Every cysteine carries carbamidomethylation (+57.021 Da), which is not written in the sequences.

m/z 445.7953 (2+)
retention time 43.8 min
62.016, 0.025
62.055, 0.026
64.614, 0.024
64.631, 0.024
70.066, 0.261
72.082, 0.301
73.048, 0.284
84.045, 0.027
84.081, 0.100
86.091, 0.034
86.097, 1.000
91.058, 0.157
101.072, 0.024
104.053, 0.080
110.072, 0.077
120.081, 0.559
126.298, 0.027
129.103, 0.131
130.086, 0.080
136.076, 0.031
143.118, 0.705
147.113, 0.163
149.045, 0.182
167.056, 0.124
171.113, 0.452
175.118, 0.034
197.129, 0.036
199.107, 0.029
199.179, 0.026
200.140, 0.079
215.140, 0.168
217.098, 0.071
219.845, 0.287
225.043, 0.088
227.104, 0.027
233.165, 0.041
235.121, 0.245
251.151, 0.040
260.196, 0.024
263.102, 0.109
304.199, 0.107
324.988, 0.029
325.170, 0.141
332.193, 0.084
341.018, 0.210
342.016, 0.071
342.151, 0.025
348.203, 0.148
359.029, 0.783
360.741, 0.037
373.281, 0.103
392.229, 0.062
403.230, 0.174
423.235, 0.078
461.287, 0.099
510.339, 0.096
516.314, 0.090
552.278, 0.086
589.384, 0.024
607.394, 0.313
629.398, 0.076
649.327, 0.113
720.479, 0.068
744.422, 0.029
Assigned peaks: 70.066 (imm. P); 72.082 (imm. V); 84.081 (imm. K-NH3); 86.097 (imm. L/I); 110.072 (imm. H); 129.103 (y1-H2O); 130.086 (y1-NH3); 143.118 (a2); 147.113 (y1); 171.113 (b2); 235.121 (int. PH); 251.151 (int. HL); 260.196 (y2); 304.199 (y5^2); 348.203 (int. LPH); 360.741 (y6^2); 373.281 (y3); 461.287 (int. LPHL); 510.339 (y4); 607.394 (y5); 720.479 (y6)
Leading candidate: AVLPHLLK (confidence 99%)
Modifications: none
Calculated mass: 889.5749 Da
Error: +1.3 ppm
Explained intensity: 49%
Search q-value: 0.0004
Measured neutral mass: 889.576 Da
Residues whose order the peaks leave open: A1-V2

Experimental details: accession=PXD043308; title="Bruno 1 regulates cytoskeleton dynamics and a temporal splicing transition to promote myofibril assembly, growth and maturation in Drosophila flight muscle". The sample derives from Drosophila melanogaster. Experimental condition: material: flight muscle. The protease here was trypsin. The fragmentation method was HCD, and the measurements were made on Q Exactive HF.